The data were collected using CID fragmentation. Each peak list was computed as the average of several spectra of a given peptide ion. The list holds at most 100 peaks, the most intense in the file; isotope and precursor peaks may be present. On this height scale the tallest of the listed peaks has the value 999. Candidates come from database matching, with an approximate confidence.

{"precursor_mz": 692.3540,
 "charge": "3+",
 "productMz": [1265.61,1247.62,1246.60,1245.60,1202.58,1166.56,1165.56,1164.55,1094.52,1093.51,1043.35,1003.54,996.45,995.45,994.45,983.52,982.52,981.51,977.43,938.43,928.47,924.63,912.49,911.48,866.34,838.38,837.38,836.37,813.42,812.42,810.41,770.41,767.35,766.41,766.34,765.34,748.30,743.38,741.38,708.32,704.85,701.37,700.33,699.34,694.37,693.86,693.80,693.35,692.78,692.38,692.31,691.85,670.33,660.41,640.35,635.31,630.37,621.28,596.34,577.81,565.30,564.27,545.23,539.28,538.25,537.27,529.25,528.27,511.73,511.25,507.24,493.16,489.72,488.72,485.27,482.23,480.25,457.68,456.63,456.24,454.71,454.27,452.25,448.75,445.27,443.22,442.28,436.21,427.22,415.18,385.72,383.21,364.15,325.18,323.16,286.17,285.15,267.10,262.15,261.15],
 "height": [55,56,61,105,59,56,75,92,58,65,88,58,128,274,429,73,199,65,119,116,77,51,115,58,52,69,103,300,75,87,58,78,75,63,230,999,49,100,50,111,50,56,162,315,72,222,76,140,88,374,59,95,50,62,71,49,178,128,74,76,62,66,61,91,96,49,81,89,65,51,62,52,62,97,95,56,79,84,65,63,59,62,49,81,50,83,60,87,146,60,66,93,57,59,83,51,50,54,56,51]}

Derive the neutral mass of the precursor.
2074.040 Da, obtained as 3 × (m/z − 1.00728).

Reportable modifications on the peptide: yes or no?
Negative.

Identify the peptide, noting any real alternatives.
AAAAAASGQIVAVGTAGSNASSSR
Chance of being right: 0.99

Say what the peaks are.
y2+ (262.15), b4+ (285.15), b6+ (427.22), y4+ (436.21), y11-H2O++ (488.72), y5+ (507.24), y12-H2O++ (538.25), y6+ (621.28), b9+ (699.34), b9+ isotope (700.33), y7+ (708.32), y8-NH3+ (748.30), y8+ (765.34), y8+ isotope (766.34), y8+ 2nd isotope (767.35), b10+ (812.42), b10+ isotope (813.42), y9+ (836.37), y9+ isotope (837.38), y9+ 2nd isotope (838.38), b11+ (911.48), y11-NH3+ (977.43), b12+ (982.52), b12+ isotope (983.52), y11+ (994.45), y11+ isotope (995.45), y11+ 2nd isotope (996.45), y12+ (1093.51), y12+ isotope (1094.52), y13+ (1164.55), y13+ isotope (1165.56), y13+ 2nd isotope (1166.56), y14-H2O+ (1245.60), y14-H2O+ isotope (1246.60), y14-H2O+ 2nd isotope (1247.62)

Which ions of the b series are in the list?
b4, b6, b9, b10, b11 and b12.

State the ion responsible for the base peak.
It is y8+ at m/z 765.34: the last 8 residues (GSNASSSR), charge 1+.

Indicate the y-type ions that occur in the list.
y2, y4, y5, y6, y7, y8, y9, y11, y12 and y13.